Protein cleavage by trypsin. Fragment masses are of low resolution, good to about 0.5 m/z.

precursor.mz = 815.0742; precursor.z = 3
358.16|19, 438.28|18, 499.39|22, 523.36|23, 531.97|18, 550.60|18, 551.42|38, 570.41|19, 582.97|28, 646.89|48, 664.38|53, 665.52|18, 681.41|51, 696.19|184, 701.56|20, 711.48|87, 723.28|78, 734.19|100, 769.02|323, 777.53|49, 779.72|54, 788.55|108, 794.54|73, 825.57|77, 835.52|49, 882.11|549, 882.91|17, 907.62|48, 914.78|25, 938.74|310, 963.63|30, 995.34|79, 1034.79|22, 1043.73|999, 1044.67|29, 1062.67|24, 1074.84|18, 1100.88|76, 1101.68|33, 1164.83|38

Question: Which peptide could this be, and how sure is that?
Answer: GDANPILLIDEDDVQAGHAASVGR(+10) 99%

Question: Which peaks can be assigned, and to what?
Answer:
  499.39 y5
  551.42 b6-NH3
  570.41 y6
  646.89 y13 2+
  664.38 b7-NH3
  665.52 b7-NH3 M+1
  681.41 b7
  696.19 y20 3+
  711.48 y14 2+
  734.19 y21 3+
  769.02 y15 2+
  777.53 b8-NH3
  794.54 b8
  825.57 y16 2+
  835.52 y9
  882.11 y17 2+
  907.62 b9
  938.74 y18 2+
  963.63 y10
  995.34 y19 2+
  1034.79 y20-H2O 2+
  1043.73 y20 2+
  1062.67 y11
  1100.88 y21 2+

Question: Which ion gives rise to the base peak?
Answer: m/z 1043.73 is due to y20 2+, that is, the last 20 residues (PILLIDEDDVQAGHAASVGR), charge 2+.

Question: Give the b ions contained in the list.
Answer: b7, b8 and b9.